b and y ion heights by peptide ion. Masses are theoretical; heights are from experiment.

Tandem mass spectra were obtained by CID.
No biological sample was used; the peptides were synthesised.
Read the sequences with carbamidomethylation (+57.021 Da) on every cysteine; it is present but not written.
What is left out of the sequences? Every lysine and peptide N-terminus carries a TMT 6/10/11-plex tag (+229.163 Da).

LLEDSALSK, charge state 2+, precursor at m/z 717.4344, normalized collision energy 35
343.254 (250) [b1+]
376.276 (180) [y1+]
456.338 (220) [b2+]
463.308 (260) [y2+]
576.392 (230) [y3+]
585.381 (280) [b3+]
647.429 (140) [y4+]
700.408 (1000) [b4+]
734.461 (910) [y5+]
787.440 (130) [b5+]
849.488 (300) [y6+]
858.477 (210) [b6+]
971.561 (230) [b7+]
978.531 (300) [y7+]
1058.593 (120) [b8+]
1091.615 (420) [y8+]

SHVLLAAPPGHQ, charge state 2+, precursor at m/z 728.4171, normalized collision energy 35
284.135 (30) [y2+]
425.771 (30) [b6++]
438.210 (70) [y4+]
454.261 (30) [b2+]
461.290 (30) [b7++]
509.816 (10) [b8++]
535.262 (830) [y5+]
553.330 (80) [b3+]
606.299 (120) [y6+]
655.383 (340) [b11++]
666.414 (120) [b4+]
677.337 (40) [y7+]
779.498 (160) [b5+]
790.421 (30) [y8+]
850.535 (350) [b6+]
903.505 (40) [y9+]
921.572 (1000) [b7+]
1018.625 (30) [b8+]
1139.632 (10) [y11+]
1172.699 (30) [b10+]

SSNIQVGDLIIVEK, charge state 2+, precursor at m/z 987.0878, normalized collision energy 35
317.202 (40) [b1+]
376.276 (320) [y1+]
404.234 (60) [b2+]
505.318 (300) [y2+]
518.277 (360) [b3+]
604.387 (550) [y3+]
631.361 (350) [b4+]
717.471 (530) [y4+]
759.420 (890) [b5+]
828.990 (20) [y13++]
830.555 (310) [y5+]
858.488 (580) [b6+]
915.510 (130) [b7+]
943.639 (910) [y6+]
1030.537 (1000) [b8+]
1058.666 (130) [y7+]
1115.687 (850) [y8+]
1143.621 (370) [b9+]
1214.756 (390) [y9+]
1256.705 (510) [b10+]
1342.814 (280) [y10+]
1369.789 (380) [b11+]
1455.898 (90) [y11+]
1468.857 (230) [b12+]
1569.941 (70) [y12+]
1597.900 (210) [b13+]
1656.973 (70) [y13+]

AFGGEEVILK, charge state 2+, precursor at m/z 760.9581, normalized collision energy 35
301.207 (430) [b1+]
376.276 (820) [y1+]
448.276 (340) [b2+]
489.360 (880) [y2+]
505.297 (210) [b3+]
562.319 (170) [b4+]
602.444 (780) [y3+]
691.361 (550) [b5+]
701.512 (580) [y4+]
820.404 (990) [b6+]
830.555 (460) [y5+]
919.472 (1000) [b7+]
959.597 (120) [y6+]
1016.619 (260) [y7+]
1032.556 (920) [b8+]
1073.640 (650) [y8+]
1145.640 (570) [b9+]
1220.709 (630) [y9+]

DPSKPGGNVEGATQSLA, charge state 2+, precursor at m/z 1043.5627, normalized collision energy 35
345.197 (450) [b1+]
529.282 (30) [b3+]
606.343 (90) [b8++]
647.336 (20) [y7+]
655.877 (110) [b9++]
720.398 (500) [b10++]
748.909 (230) [b11++]
776.378 (20) [y8+]
779.425 (10) [y14++]
784.428 (460) [b12++]
834.951 (320) [b13++]
871.468 (120) [y16++]
875.447 (20) [y9+]
886.540 (560) [b4+]
898.981 (860) [b14++]
942.497 (1000) [b15++]
983.593 (50) [b5+]
999.039 (810) [b16++]
1097.635 (30) [b7+]
1200.585 (470) [y13+]
1211.678 (90) [b8+]
1310.747 (120) [b9+]
1439.789 (170) [b10+]
1496.811 (30) [b11+]
1557.843 (50) [y14+]
1567.848 (90) [b12+]
1668.896 (30) [b13+]
1741.928 (590) [y16+]

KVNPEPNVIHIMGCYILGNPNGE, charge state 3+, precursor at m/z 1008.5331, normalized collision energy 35
416.178 (160) [y4+]
513.821 (90) [b5++]
530.221 (40) [y5+]
562.347 (10) [b6++]
587.428 (50) [b1+]
619.369 (40) [b7++]
668.903 (80) [b8++]
686.497 (20) [b2+]
700.326 (90) [y7+]
725.445 (130) [b9++]
787.858 (10) [y14++]
793.975 (90) [b10++]
800.539 (40) [b3+]
813.410 (120) [y8+]
844.400 (10) [y15++]
850.517 (160) [b11++]
897.592 (30) [b4+]
916.037 (210) [b12++]
944.548 (60) [b13++]
950.956 (40) [y17++]
976.473 (120) [y9+]
999.482 (10) [y18++]
1024.563 (20) [b14++]
1026.635 (60) [b5+]
1106.095 (160) [b15++]
1112.530 (10) [y20++]
1162.637 (490) [b16++]
1193.526 (20) [y11+]
1219.179 (650) [b17++]
1247.689 (210) [b18++]
1304.711 (1000) [b19++]
1324.566 (30) [y12+]
1336.799 (10) [b8+]
1449.883 (30) [b9+]
1574.709 (10) [y14+]
1700.026 (10) [b11+]

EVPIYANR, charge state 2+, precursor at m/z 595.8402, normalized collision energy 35
175.119 (30) [y1+]
289.162 (10) [y2+]
359.213 (780) [b1+]
360.199 (140) [y3+]
458.281 (640) [b2+]
523.262 (70) [y4+]
555.334 (70) [b3+]
636.346 (30) [y5+]
668.418 (550) [b4+]
733.399 (1000) [y6+]
831.481 (280) [b5+]
832.468 (540) [y7+]
902.518 (190) [b6+]
1016.561 (200) [b7+]